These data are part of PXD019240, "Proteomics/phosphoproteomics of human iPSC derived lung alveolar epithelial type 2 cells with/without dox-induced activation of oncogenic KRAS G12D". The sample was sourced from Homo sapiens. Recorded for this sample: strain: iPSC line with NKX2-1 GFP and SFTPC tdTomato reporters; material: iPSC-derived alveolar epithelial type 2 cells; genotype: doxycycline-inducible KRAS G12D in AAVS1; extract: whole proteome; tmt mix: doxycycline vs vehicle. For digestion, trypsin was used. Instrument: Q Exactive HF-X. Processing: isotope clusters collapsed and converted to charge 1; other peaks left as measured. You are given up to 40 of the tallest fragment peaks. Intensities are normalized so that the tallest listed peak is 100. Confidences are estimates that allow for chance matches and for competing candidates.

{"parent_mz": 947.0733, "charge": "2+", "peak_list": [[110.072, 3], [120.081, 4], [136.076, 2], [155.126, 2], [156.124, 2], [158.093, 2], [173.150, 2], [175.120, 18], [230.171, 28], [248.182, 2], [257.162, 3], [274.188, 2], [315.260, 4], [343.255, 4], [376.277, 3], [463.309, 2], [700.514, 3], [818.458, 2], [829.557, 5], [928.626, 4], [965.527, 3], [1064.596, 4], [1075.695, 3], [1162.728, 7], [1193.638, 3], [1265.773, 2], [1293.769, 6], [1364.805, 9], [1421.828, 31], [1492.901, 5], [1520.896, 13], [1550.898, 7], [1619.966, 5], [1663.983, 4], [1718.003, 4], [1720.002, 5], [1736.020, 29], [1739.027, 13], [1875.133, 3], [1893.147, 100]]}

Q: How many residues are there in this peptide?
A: Number of residues: 13.

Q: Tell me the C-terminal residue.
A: R (arginine).

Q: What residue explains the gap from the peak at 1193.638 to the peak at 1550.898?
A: The match is lysine (K) with a TMT 6/10/11-plex tag: gap 357.260, residue mass 357.258.

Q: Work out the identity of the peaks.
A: 175.120 y1+ +R; 274.188 y2+ +V; 818.458 y8+; 965.527 y9+ +F; 1064.596 y10+ +V; 1193.638 y11+ +E; 1550.898 y12+ +K[TMT6plex]; 343.255 b1+ +[TMT6plex]-L; 700.514 b2+ +K[TMT6plex]; 829.557 b3+ +E; 928.626 b4+ +V; 1075.695 b5+ +F; 1162.728 b6+ +S; 1293.769 b7+ +M; 1364.805 b8+ +A; 1421.828 b9+ +G; 1520.896 b10+ +V; 1619.966 b11+ +V; 158.093 y1-NH3+; 257.162 y2-NH3+; 315.260 a1+; 1265.773 a7+; 1492.901 a10+; 1893.147 parent+; 120.081 imm F; 230.171 intact tag

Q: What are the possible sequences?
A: [TMT6plex]-LK[TMT6plex]EVFSMAGVVVR [confident]

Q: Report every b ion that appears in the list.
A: b1, b2, b3, b4, b5, b6, b7, b8, b9, b10 and b11.